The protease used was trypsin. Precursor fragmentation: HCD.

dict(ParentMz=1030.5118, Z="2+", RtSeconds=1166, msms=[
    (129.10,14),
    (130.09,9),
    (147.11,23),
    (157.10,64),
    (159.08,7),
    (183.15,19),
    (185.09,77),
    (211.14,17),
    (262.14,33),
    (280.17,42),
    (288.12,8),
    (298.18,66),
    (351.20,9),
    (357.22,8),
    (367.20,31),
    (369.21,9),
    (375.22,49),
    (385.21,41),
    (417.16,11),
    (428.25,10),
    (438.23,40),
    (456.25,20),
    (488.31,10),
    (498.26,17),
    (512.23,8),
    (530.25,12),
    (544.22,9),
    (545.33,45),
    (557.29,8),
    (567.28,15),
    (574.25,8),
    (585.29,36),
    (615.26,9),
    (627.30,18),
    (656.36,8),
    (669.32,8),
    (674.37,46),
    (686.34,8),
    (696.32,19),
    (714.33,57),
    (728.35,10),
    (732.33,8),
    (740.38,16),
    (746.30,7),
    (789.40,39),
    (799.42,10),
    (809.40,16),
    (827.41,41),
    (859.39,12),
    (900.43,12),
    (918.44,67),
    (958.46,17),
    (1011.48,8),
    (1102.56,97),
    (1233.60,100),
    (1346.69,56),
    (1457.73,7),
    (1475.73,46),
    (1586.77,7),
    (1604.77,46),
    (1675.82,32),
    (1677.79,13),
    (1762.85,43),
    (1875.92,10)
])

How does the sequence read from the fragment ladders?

Taking the precursor at m/z 1030.5118 with its charge of 2+, we get a neutral mass of 2059.009 Da.

y ladder as read from the C-terminus, with water plus a proton (19.018) as the base:
y1 147.11: +128.09 = K
y2 262.14: +115.03 = D
y3 375.22: +113.08 = L/I
y4 488.31: +113.09 = L/I
y5 545.33: +57.02 = G
y6 674.37: +129.04 = E
y7 789.40: +115.03 = D
y8 918.44: +129.04 = E
y10 1102.56: +184.12 = maybe A + L/I; order not shown
y11 1233.60: +131.04 = M
y12 1346.69: +113.09 = L/I
y13 1475.73: +129.04 = E
y14 1604.77: +129.04 = E
y15 1675.82: +71.05 = A
y16 1762.85: +87.03 = S
y17 1875.92: +113.07 = L/I
Whole peptide (MH+) minus the last y ion: 184.10 = maybe P + S; order not shown

b series, N-terminal residue first, counted from a proton (1.007):
b2 185.09: +184.08 = maybe P + S; order not shown
b3 298.18: +113.09 = L/I
b4 385.21: +87.03 = S
b5 456.25: +71.04 = A
b6 585.29: +129.04 = E
b7 714.33: +129.04 = E
b8 827.41: +113.08 = L/I
b9 958.46: +131.05 = M

These steps get as far as {184.08}LSAEELM{184.12}EDEGLLDK, leaving the gaps open. L stands for leucine or isoleucine, which have the same mass.

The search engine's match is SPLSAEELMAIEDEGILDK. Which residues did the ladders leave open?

The gap of 184.08 is SP, calculated 184.085.
The gap of 184.12 is AI, calculated 184.121.
Calculated mass 2059.003 Da; observed 2059.009 Da.

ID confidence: very high, 99%
Ions assigned:
| m/z | ion |
|---|---|
| 1233.60 | y11+ |
| 1102.56 | y10+ |
| 185.09 | b2+ |
| 918.44 | y8+ |
| 298.18 | b3+ |
| 157.10 | a2+ |
| 714.33 | b7+ |
| 1346.69 | y12+ |
| 375.22 | y3+ |
| 674.37 | y6+ |
| 1475.73 | y13+ |
| 1604.77 | y14+ |
| 545.33 | y5+ |
| 1762.85 | y16+ |
| 280.17 | b3-H2O+ |
| 827.41 | b8+ |
| 385.21 | b4+ |
| 438.23 | b5-H2O+ |
| 789.40 | y7+ |
| 585.29 | b6+ |
| 262.14 | y2+ |
| 1675.82 | y15+ |
| 367.20 | b4-H2O+ |
| 147.11 | y1+ |
| 456.25 | b5+ |
| 183.15 | int(PL-CO) |
| 696.32 | b7-H2O+ |
| 627.30 | int(PLSAEE) |
| 211.14 | int(PL) |
| 958.46 | b9+ |
| 498.26 | int(PLSAE) |
| 809.40 | b8-H2O+ |
| 567.28 | b6-H2O+ |
| 129.10 | y1-H2O+ |
| 900.43 | y8-H2O+ |
| 417.16 | int(SAEE) |
| 1875.92 | y17+ |
| 799.42 | a8+ |
| 488.31 | y4+ |
| 428.25 | a5+ |
| 369.21 | int(PLSA) |
| 130.09 | y1-NH3+ |
| 288.12 | int(SAE) |
| 357.22 | y3-H2O+ |
| 656.36 | y6-H2O+ |
| 557.29 | a6+ |
| 1011.48 | b10-H2O+ |
| 686.34 | a7+ |
| 1457.73 | y13-H2O+ |
| 159.08 | int(SA) |
| 1586.77 | y14-H2O+ |